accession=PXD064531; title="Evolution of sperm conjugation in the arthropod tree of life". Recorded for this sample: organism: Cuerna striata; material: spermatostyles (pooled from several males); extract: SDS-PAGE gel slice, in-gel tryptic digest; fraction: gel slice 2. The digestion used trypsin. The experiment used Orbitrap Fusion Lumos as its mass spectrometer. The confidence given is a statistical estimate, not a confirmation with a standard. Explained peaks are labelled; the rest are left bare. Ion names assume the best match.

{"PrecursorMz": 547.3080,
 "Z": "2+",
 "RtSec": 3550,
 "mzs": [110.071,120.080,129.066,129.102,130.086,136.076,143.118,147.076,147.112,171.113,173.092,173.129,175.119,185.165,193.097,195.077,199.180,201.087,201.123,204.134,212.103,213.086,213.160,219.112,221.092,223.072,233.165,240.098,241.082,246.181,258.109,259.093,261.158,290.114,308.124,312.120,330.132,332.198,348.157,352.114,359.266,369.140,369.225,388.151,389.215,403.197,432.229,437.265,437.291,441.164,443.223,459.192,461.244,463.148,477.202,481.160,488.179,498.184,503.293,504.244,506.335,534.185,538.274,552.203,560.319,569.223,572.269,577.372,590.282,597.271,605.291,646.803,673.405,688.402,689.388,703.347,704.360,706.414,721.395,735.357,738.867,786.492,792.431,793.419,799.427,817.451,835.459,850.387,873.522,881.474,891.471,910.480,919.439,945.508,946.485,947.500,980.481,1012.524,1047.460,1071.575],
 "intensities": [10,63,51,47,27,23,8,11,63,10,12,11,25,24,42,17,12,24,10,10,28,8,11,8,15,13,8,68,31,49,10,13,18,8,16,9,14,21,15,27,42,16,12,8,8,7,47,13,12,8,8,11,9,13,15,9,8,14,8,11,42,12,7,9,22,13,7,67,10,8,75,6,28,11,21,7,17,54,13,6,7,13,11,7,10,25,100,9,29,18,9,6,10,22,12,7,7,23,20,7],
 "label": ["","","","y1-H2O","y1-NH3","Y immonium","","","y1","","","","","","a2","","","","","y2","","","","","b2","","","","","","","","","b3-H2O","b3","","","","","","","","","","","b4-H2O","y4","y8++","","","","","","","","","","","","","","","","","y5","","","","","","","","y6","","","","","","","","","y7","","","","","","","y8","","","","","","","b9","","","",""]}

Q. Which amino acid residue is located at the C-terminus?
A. K (lysine).

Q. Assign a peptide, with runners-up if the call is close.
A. GYSLLKPMGK, 99%
Another precursor seems to contribute: EQEEAFLVK, 2+, precursor 546.78. Ions: 246.181 = y2, 258.109 = b2, 359.266 = y3, 506.335 = y4, 577.372 = y5, 706.414 = y6, 835.459 = y7